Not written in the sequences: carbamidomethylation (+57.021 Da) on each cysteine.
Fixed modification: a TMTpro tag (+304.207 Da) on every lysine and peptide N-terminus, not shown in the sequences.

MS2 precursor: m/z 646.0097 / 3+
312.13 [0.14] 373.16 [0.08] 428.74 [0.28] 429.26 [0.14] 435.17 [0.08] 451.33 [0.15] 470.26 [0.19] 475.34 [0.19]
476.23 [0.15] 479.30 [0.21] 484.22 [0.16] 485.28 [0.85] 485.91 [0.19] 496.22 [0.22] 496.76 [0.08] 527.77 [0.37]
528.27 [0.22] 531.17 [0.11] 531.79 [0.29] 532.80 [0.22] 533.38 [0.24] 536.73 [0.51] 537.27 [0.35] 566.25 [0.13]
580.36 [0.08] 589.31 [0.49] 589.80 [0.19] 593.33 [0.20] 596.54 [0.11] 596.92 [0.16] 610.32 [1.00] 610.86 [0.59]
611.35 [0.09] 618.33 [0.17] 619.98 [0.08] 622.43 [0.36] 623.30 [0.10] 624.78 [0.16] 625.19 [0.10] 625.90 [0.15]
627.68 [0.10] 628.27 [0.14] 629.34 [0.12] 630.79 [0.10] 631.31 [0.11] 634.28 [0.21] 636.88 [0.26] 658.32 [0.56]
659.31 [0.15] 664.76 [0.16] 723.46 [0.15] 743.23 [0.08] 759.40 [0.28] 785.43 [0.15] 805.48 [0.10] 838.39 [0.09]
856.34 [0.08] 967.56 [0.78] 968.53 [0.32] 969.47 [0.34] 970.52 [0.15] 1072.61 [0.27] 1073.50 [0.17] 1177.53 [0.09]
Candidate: AVFTDEPLTPEWAR (prob. 99%)
Mods: only the fixed ones
Calculated monoisotopic mass: 1935.0063 Da
Error: +0.5 ppm
Explained intensity: 34%
Bond coverage: 7 of 13
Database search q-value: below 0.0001
Protein: Transcriptional regulator, TetR family (KY5_7727c, A0A291QMU0)
Position in protein: 168-181
Taxon: Streptomyces formicae
Neutral mass: 1935.007 Da
Ion assignments:
* 475.34 = b2+
* 485.28 = y8++
* 580.36 = b8-H2O++
* 589.31 = b8++
* 622.43 = b3+
* 623.30 = b3+ 13C
* 658.32 = y5+
* 659.31 = y5+ 13C
* 723.46 = b4+
* 759.40 = y6+
* 838.39 = b5+
* 967.56 = b6+
* 968.53 = b6+ 13C
* 969.47 = y8+
* 970.52 = y8+ 13C

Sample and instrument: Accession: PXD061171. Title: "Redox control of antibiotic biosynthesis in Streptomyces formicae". The sample material stems from Streptomyces formicae. Protease for the digest: trypsin. Instrument: Orbitrap Eclipse (fragmentation by CID). Low-resolution MS/MS; allow 0.5 m/z on fragment masses.